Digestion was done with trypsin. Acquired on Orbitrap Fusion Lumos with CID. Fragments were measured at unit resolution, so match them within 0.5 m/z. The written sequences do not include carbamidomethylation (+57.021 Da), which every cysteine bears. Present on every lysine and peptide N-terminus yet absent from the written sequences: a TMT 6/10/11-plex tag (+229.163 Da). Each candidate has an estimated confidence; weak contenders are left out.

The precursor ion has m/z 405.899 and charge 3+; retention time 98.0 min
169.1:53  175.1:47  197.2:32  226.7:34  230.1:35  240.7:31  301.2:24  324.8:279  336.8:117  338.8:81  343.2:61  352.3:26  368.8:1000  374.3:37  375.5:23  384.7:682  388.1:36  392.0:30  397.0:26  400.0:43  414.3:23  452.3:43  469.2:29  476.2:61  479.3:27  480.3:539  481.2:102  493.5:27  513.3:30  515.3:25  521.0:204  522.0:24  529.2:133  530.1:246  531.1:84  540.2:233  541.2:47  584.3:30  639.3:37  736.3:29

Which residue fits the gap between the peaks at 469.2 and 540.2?
Spacing 71.0 -> alanine (A), residue mass 71.0.

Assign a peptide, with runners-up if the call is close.
1) LHPVAM[Oxidation]FR	0.99

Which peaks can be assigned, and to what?
175.1 y1, 338.8 b4++, 343.2 b1, 368.8 y6++, 374.3 b5++, 452.3 a2, 469.2 y3, 480.3 b2, 481.2 b2 isotope, 540.2 y4, 541.2 y4 isotope, 639.3 y5, 736.3 y6